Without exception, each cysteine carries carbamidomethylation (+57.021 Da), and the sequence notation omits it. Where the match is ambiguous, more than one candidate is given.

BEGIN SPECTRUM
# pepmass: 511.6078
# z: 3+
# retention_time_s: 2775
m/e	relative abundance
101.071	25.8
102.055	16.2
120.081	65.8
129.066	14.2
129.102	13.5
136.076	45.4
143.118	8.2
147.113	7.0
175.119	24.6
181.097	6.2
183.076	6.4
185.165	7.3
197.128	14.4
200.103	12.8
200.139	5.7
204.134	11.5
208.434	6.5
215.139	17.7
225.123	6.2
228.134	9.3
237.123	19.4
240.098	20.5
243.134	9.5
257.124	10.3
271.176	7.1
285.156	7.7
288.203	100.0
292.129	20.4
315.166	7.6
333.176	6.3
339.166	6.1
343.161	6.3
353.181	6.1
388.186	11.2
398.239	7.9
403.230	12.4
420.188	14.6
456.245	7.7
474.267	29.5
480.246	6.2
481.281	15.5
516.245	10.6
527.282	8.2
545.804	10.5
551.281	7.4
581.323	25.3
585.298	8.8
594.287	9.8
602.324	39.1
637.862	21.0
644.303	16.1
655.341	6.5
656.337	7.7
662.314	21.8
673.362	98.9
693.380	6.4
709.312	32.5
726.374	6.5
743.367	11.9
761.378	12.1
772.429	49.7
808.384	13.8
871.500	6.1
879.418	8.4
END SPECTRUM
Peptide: ELYQQVVAQADLR [0.99]
Modifications: none | Chemical formula: C67H109N19O22 | Mass error: +1.4 ppm | Backbone bonds with an ion: 9 of 12 | Protein match: Spectrin beta chain, erythrocytic (SPTB, P11277) | Protein positions: 828-840 | Residues whose order the peaks leave open: E1-L2, Y3-Q5
Labelled peaks: 101.071 is Q immonium | 102.055 is a1 | 136.076 is Y immonium | 175.119 is y1 | 200.103 is internal AQ | 200.139 is internal QV-CO | 215.139 is a2 | 225.123 is b2-H2O | 228.134 is internal QV | 243.134 is b2 | 257.124 is internal QQ | 271.176 is y2-NH3 | 288.203 is y2 | 292.129 is internal YQ | 388.186 is b3-H2O | 398.239 is internal QVVA | 403.230 is y3 | 420.188 is internal YQQ | 474.267 is y4 | 516.245 is b4-H2O | 585.298 is y5-NH3 | 602.324 is y5 | 644.303 is b5-H2O | 656.337 is y6-NH3 | 662.314 is b5 | 673.362 is y6 | 693.380 is y12-H2O^2+ | 743.367 is b6-H2O | 761.378 is b6 | 772.429 is y7 | 871.500 is y8

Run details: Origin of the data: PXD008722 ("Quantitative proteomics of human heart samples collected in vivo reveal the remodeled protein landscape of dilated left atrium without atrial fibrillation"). This sample is of Homo sapiens origin. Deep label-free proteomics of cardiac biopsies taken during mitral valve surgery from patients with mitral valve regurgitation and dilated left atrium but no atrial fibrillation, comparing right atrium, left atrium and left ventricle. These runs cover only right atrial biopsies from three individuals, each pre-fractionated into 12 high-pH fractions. Sample conditions: material: right atrium biopsy; clinical group: mitral valve regurgitation; fraction: 12. Digestion protease: trypsin. Run on Q Exactive, fragmented with HCD.